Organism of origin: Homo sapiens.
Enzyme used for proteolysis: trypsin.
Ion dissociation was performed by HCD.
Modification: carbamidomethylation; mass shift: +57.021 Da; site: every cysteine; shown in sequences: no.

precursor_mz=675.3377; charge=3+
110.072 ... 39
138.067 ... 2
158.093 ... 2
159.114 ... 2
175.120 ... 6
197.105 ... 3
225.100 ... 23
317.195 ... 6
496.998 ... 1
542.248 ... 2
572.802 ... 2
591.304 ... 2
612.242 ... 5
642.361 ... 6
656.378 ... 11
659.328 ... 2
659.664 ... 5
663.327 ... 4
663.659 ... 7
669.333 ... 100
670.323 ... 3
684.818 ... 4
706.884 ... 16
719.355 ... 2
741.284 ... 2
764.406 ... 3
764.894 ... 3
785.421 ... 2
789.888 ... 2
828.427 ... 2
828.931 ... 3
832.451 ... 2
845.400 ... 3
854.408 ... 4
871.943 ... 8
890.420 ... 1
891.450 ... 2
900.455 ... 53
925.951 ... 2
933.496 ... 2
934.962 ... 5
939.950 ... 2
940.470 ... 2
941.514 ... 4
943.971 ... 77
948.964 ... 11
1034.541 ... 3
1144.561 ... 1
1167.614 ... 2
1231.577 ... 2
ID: HSGSQDEVSRGVEPLEAAR [confident]
Chemical formula: C82H134N28O32 | Precursor mass error: +9.6 ppm | Source protein: Solute carrier organic anion transporter family member 6A1 (SLCO6A1, Q86UG4) | Protein positions: 8-26 | Measured neutral mass: 2022.991 Da
Peaks accounted for: {"110.07": "immonium H", "158.09": "y1-NH3", "175.12": "y1", "197.11": "a2", "225.10": "b2", "317.20": "y3", "542.25": "b10++", "612.24": "b6", "642.36": "y12++", "656.38": "y6", "669.33": "precursor-H2O+++", "684.82": "b13++", "706.88": "y13++", "741.28": "b7", "785.42": "y7", "789.89": "b15++", "828.43": "y15++", "828.93": "y15++ isotope", "845.40": "b16-H2O++", "854.41": "b16++", "871.94": "y16++", "891.45": "y17-H2O++", "900.46": "y17++", "934.96": "y18-H2O++", "941.51": "y9", "943.97": "y18++", "1167.61": "y11-NH3"}